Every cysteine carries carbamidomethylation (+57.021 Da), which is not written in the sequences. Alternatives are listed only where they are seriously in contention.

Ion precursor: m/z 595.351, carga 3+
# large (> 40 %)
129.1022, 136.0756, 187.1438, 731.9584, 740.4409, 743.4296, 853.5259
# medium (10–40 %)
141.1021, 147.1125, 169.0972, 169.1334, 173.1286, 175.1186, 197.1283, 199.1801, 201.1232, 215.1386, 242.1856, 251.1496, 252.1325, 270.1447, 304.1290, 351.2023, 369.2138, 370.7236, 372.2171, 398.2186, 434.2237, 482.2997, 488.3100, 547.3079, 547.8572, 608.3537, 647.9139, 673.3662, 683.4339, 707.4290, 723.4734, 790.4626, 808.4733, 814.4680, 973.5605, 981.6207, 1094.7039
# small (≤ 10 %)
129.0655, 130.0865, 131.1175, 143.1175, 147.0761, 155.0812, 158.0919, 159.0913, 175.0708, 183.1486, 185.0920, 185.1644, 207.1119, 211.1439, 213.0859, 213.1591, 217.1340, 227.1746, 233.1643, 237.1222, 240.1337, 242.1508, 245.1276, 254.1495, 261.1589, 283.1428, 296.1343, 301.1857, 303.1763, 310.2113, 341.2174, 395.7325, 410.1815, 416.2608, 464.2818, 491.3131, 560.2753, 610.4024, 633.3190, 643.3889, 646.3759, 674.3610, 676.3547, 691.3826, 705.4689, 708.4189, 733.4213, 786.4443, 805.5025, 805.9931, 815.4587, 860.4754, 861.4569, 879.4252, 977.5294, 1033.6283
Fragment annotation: 147.08 a2, 158.09 y1-NH3, 175.07 b2, 175.12 y1, 252.13 int. PAT-H2O, 270.14 int. PAT, 303.18 y2, 304.13 b3-H2O, 341.22 int. NLI, 369.21 int. PATV, 370.72 y6(2+), 416.26 y3, 482.30 int. PATVL, 488.31 y13(3+), 491.31 y8(2+), 547.86 y9(2+), 643.39 y5, 647.91 y11(2+), 683.43 y12(2+), 731.96 y13(2+), 740.44 y6, 853.53 y7, 981.62 y8, 1094.70 y9
Interpretation: SSFPATVLKLPNLIQR
Confidence: near certain, 99%
Formula: C82H138N22O22 | Calculated mass: 1783.0356 Da | Share of listed intensity explained: 35% | Organism: Nasonia vitripennis
Another precursor seems to contribute: IHFPLVTYAPVISAEK [z=3] - 147.11 y1, 251.15 b2, 398.22 b3, 434.22 y4, 547.31 y5, 608.35 b5, 646.38 y6, 743.43 y7, 808.47 b7, 814.47 y8, 977.53 y9

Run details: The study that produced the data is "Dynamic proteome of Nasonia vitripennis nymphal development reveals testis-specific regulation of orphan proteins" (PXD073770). The sample was prepared from Nasonia vitripennis. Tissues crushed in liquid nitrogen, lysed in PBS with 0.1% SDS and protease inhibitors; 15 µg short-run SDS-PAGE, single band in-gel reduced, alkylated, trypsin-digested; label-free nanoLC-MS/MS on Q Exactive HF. The digesting enzyme was trypsin. Spectra from Q Exactive HF.